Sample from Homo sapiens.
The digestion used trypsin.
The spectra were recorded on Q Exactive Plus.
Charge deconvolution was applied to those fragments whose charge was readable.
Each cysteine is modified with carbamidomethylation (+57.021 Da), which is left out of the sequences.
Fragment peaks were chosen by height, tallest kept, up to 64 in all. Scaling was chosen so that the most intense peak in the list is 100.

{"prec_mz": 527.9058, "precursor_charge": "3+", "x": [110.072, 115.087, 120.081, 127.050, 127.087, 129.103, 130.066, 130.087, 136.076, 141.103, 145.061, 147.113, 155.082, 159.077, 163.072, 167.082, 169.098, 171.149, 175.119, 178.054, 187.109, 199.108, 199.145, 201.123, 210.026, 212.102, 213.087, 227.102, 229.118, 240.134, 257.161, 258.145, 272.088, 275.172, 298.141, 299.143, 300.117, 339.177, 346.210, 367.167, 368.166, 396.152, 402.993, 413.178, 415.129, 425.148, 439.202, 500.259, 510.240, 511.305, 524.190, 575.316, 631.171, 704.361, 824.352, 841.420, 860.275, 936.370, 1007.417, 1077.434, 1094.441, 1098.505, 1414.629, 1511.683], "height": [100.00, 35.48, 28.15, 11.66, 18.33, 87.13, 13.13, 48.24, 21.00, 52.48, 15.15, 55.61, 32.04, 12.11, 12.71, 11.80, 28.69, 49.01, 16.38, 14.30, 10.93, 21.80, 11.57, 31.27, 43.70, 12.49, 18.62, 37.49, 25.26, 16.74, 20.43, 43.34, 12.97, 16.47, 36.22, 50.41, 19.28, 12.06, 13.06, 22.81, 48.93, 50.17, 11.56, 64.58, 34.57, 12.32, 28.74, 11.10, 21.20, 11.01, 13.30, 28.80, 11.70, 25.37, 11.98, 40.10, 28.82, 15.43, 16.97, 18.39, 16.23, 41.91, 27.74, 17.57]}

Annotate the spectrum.
ion	m/z
y1 +K	147.113
y2 +Q	275.172
y3 +A	346.210
y6 +ASA	575.316
y7 +E	704.361
y8 +H	841.420
y10 +PC	1098.505
b2 +AP	169.098
y1-H2O	129.103
y1-NH3	130.087
y2-H2O	257.161
y2-NH3	258.145
a2	141.103
int. PGSGN	413.178
int. PCHE	524.190
Imm-H	110.072

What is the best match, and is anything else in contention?
APGSGNPCHEASAAQK [0.99]

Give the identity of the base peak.
Peak at m/z 110.072, assigned Imm-H: the immonium ion of histidine.